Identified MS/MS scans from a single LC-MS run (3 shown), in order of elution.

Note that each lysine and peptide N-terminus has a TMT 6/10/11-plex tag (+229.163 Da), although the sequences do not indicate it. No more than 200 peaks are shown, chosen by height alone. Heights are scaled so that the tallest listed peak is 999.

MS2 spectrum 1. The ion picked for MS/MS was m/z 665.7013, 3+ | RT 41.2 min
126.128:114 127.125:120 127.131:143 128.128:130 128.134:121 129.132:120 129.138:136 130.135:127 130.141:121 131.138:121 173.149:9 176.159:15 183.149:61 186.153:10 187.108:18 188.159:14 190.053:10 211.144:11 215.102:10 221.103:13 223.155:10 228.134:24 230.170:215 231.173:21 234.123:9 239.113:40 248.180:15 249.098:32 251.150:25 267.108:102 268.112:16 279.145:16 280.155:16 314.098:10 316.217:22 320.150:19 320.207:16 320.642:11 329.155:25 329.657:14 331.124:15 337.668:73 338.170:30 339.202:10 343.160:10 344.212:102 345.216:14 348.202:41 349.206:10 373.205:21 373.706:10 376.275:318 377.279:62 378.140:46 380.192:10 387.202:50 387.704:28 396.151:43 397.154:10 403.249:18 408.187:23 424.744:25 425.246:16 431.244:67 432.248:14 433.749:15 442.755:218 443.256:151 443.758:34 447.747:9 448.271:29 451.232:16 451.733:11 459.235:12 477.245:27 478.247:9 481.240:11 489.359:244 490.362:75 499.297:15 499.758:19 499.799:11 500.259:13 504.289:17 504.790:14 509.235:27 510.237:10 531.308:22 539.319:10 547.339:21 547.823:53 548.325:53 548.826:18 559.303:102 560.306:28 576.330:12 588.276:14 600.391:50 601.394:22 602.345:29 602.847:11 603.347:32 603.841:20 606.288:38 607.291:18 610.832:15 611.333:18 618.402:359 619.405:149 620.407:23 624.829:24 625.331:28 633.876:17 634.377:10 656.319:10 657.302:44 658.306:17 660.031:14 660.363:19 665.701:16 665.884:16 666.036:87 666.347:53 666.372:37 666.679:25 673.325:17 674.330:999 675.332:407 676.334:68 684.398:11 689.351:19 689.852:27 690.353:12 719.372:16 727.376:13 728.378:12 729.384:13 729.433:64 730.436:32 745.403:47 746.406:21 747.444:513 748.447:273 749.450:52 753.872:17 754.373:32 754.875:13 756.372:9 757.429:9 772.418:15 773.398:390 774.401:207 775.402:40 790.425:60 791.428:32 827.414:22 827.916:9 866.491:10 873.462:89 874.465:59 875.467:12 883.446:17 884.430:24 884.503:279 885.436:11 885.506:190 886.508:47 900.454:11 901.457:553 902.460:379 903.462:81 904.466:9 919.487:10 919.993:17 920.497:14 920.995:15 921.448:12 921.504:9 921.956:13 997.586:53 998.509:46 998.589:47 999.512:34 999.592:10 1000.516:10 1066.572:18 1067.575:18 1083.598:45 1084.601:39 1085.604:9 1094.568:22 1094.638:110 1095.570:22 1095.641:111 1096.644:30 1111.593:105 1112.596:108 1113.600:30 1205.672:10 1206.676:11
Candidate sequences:
* NSQDVQPLHEEIK - 99%
Peak annotations:
376.275 y1
489.359 y2
618.402 y3
747.444 y4
884.503 y5
442.755 y5++
997.586 y6
499.297 y6++
1094.638 y7
547.823 y7++
344.212 b1
431.244 b2
559.303 b3
674.330 b4
773.398 b5
901.457 b6
998.509 b7
1111.593 b8
624.829 b9++
689.351 b10++
753.872 b11++
600.391 y3-H2O
729.433 y4-H2O
866.491 y5-H2O
433.749 y5-H2O++
1205.672 y8-NH3
656.319 b4-H2O
657.302 b4-NH3
756.372 b5-NH3
883.446 b6-H2O
884.430 b6-NH3
1094.568 b8-NH3
316.217 a1
403.249 a2
531.308 a3
745.403 a5
873.462 a6
1083.598 a8
660.031 prec-NH3+++
665.701 prec+++
183.149 internal PL-CO
187.108 internal DV-CO
211.144 internal PL
215.102 internal DV
223.155 internal LH-CO
228.134 internal VQ
239.113 internal HE-CO
249.098 internal HE-H2O
251.150 internal LH
267.108 internal HE
331.124 internal SQD
339.202 internal QPL
343.160 internal QDV
348.202 internal PLH
378.140 internal HEE-H2O
380.192 internal LHE
396.151 internal HEE
477.245 internal PLHE
509.235 internal LHEE
606.288 internal PLHEE
719.372 internal PLHEEI
230.170 intact tag
126.128 reporter
127.125 reporter
127.131 reporter
128.128 reporter
128.134 reporter
129.132 reporter
129.138 reporter
130.135 reporter
130.141 reporter
131.138 reporter
231.173 intact tag iso1
268.112 internal HE iso1
345.216 b1 iso1
349.206 internal PLH iso1
377.279 y1 iso1
397.154 internal HEE iso1
432.248 b2 iso1
443.256 y5++ iso1
443.758 y5++ iso2
478.247 internal PLHE iso1
490.362 y2 iso1
499.799 y6++ iso1
510.237 internal LHEE iso1
548.325 y7++ iso1
548.826 y7++ iso2
560.306 b3 iso1
601.394 y3-H2O iso1
607.291 internal PLHEE iso1
619.405 y3 iso1
620.407 y3 iso2
625.331 b9++ iso1
658.306 b4-NH3 iso1
660.363 prec-NH3+++ iso1
675.332 b4 iso1
676.334 b4 iso2
689.852 b10++ iso1
690.353 b10++ iso2
730.436 y4-H2O iso1
746.406 a5 iso1
748.447 y4 iso1
749.450 y4 iso2
774.401 b5 iso1
775.402 b5 iso2
874.465 a6 iso1
875.467 a6 iso2
885.436 b6-NH3 iso1
885.506 y5 iso1
886.508 y5 iso2
902.460 b6 iso1
903.462 b6 iso2
904.466 b6 iso3
998.589 y6 iso1
999.512 b7 iso1
999.592 y6 iso2
1000.516 b7 iso2
1084.601 a8 iso1
1085.604 a8 iso2
1095.570 b8-NH3 iso1
1095.641 y7 iso1
1096.644 y7 iso2
1112.596 b8 iso1
1113.600 b8 iso2
1206.676 y8-NH3 iso1

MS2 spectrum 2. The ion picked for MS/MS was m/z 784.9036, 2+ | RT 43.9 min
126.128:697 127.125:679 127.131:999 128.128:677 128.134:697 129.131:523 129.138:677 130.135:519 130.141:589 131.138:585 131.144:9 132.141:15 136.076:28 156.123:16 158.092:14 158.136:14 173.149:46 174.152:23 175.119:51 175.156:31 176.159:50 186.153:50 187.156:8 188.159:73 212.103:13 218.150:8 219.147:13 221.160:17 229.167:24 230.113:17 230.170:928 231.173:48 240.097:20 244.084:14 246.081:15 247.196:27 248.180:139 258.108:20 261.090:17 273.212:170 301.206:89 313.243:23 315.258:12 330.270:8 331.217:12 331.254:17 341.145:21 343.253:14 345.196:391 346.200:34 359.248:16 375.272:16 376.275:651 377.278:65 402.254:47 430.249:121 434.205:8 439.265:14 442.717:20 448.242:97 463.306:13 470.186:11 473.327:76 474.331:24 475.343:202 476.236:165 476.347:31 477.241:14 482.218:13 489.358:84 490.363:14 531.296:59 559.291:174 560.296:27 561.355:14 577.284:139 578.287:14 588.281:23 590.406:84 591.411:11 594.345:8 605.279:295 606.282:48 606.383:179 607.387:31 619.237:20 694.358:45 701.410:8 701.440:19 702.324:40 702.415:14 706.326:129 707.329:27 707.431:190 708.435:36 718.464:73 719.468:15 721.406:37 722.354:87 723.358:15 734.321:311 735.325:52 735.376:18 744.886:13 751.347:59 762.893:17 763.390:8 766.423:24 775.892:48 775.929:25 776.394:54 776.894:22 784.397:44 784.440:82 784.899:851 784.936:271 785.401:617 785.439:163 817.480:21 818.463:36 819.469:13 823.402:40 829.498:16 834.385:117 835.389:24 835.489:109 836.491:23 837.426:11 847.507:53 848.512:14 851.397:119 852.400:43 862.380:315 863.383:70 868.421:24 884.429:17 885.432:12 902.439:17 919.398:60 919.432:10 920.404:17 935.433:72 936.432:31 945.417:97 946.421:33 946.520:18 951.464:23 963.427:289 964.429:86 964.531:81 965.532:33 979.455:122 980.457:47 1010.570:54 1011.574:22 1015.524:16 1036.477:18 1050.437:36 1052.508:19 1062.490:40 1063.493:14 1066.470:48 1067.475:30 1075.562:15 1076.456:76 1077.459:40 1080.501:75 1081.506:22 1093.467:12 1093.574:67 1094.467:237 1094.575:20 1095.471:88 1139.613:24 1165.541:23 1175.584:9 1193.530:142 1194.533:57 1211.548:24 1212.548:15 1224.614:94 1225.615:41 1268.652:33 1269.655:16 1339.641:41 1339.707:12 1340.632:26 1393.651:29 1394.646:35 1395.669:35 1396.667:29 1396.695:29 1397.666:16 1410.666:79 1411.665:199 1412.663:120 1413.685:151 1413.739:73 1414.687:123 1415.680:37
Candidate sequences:
* DMEEQTMVK - 99%
Peak annotations:
376.275 y1
475.343 y2
606.383 y3
707.431 y4
835.489 y5
964.531 y6
1093.574 y7
1224.614 y8
345.196 b1
476.236 b2
605.279 b3
734.321 b4
862.380 b5
963.427 b6
1094.467 b7
1193.530 b8
359.248 y1-NH3
817.480 y5-H2O
818.463 y5-NH3
946.520 y6-H2O
1075.562 y7-H2O
945.417 b6-H2O
1076.456 b7-H2O
448.242 a2
577.284 a3
706.326 a4
834.385 a5
935.433 a6
1066.470 a7
1165.541 a8
775.892 prec-H2O++
776.394 prec-NH3++
212.103 internal QT-H2O
230.113 internal QT
240.097 internal EQ-H2O
258.108 internal EQ
261.090 internal ME
230.170 intact tag
126.128 reporter
127.125 reporter
127.131 reporter
128.128 reporter
128.134 reporter
129.131 reporter
129.138 reporter
130.135 reporter
130.141 reporter
131.138 reporter
131.144 reporter
132.141 reporter iso1
231.173 intact tag iso1
346.200 b1 iso1
377.278 y1 iso1
476.347 y2 iso1
477.241 b2 iso1
578.287 a3 iso1
606.282 b3 iso1
607.387 y3 iso1
707.329 a4 iso1
708.435 y4 iso1
735.325 b4 iso1
776.894 prec-NH3++ iso1
819.469 y5-NH3 iso1
835.389 a5 iso1
836.491 y5 iso1
863.383 b5 iso1
936.432 a6 iso1
946.421 b6-H2O iso1
964.429 b6 iso1
965.532 y6 iso1
1067.475 a7 iso1
1077.459 b7-H2O iso1
1094.575 y7 iso1
1095.471 b7 iso1
1194.533 b8 iso1
1225.615 y8 iso1

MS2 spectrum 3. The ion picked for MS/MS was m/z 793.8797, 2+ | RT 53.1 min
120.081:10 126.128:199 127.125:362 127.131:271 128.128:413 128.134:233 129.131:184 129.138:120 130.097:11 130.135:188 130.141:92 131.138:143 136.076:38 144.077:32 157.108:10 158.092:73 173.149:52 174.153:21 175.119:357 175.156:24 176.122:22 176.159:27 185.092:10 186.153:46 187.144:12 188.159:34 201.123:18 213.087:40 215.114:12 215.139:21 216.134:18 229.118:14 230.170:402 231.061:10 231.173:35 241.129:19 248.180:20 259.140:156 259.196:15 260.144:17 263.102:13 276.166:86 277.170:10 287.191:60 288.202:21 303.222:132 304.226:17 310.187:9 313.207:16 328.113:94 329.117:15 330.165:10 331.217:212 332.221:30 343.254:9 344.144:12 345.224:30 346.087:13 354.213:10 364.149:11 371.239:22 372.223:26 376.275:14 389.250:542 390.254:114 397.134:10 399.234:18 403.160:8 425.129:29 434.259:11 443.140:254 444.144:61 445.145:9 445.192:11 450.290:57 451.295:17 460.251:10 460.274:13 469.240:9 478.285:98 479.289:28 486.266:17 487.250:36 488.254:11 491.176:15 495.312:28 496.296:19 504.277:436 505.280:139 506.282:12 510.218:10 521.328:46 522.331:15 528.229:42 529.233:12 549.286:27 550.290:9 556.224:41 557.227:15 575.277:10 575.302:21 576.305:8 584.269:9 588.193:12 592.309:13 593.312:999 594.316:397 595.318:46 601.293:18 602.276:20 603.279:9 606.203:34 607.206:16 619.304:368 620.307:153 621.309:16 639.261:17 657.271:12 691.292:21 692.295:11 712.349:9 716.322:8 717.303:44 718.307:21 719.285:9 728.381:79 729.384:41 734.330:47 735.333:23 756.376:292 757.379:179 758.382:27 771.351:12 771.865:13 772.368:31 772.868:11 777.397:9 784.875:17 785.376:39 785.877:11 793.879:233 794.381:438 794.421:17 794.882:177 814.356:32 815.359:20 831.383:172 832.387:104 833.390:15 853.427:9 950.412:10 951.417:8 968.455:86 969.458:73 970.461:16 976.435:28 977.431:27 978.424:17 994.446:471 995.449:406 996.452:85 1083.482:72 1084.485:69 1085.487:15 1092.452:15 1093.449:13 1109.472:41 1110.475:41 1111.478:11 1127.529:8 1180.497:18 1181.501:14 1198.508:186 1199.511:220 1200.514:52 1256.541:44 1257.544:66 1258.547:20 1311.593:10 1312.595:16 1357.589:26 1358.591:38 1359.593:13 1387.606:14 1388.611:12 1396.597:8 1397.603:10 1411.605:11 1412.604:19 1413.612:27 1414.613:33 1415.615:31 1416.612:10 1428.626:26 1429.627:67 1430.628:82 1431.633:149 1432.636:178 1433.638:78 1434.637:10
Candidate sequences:
* TFDYPDDDITR - 99%
Peak annotations:
175.119 y1
276.166 y2
389.250 y3
504.277 y4
619.304 y5
734.330 y6
831.383 y7
994.446 y8
1109.472 y9
1256.541 y10
331.217 b1
478.285 b2
593.312 b3
756.376 b4
853.427 b5
968.455 b6
1083.482 b7
1198.508 b8
1311.593 b9
157.108 y1-H2O
158.092 y1-NH3
259.140 y2-NH3
371.239 y3-H2O
372.223 y3-NH3
486.266 y4-H2O
487.250 y4-NH3
601.293 y5-H2O
602.276 y5-NH3
716.322 y6-H2O
717.303 y6-NH3
814.356 y7-NH3
976.435 y8-H2O
1092.452 y9-NH3
460.274 b2-H2O
575.302 b3-H2O
1180.497 b8-H2O
303.222 a1
450.290 a2
728.381 a4
784.875 prec-H2O++
793.879 prec++
185.092 internal PD-CO
187.144 internal IT-CO
201.123 internal DI-CO
213.087 internal PD
215.139 internal IT
229.118 internal DI
231.061 internal DD
263.102 internal FD
328.113 internal PDD
330.165 internal DIT
344.144 internal DDI
346.087 internal DDD
443.140 internal PDDD
445.192 internal DDIT
491.176 internal DYPD
556.224 internal PDDDI
657.271 internal PDDDIT
120.081 Imm-F
136.076 Imm-Y
230.170 intact tag
126.128 reporter
127.125 reporter
127.131 reporter
128.128 reporter
128.134 reporter
129.131 reporter
129.138 reporter
130.135 reporter
130.141 reporter
131.138 reporter
176.122 y1 iso1
231.173 intact tag iso1
260.144 y2-NH3 iso1
277.170 y2 iso1
304.226 a1 iso1
329.117 internal PDD iso1
332.221 b1 iso1
390.254 y3 iso1
444.144 internal PDDD iso1
445.145 internal PDDD iso2
451.295 a2 iso1
479.289 b2 iso1
488.254 y4-NH3 iso1
505.280 y4 iso1
506.282 y4 iso2
557.227 internal PDDDI iso1
576.305 b3-H2O iso1
594.316 b3 iso1
595.318 b3 iso2
603.279 y5-NH3 iso1
620.307 y5 iso1
621.309 y5 iso2
718.307 y6-NH3 iso1
729.384 a4 iso1
735.333 y6 iso1
757.379 b4 iso1
758.382 b4 iso2
794.381 prec++ iso1
794.882 prec++ iso2
815.359 y7-NH3 iso1
832.387 y7 iso1
833.390 y7 iso2
969.458 b6 iso1
970.461 b6 iso2
977.431 y8-H2O iso1
995.449 y8 iso1
996.452 y8 iso2
1084.485 b7 iso1
1085.487 b7 iso2
1093.449 y9-NH3 iso1
1110.475 y9 iso1
1111.478 y9 iso2
1181.501 b8-H2O iso1
1199.511 b8 iso1
1200.514 b8 iso2
1257.544 y10 iso1
1258.547 y10 iso2

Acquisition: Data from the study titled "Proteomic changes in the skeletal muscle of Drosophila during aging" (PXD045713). Origin (species): Drosophila melanogaster. enzyme=trypsin. MS/MS on Orbitrap Fusion, fragmentation by HCD.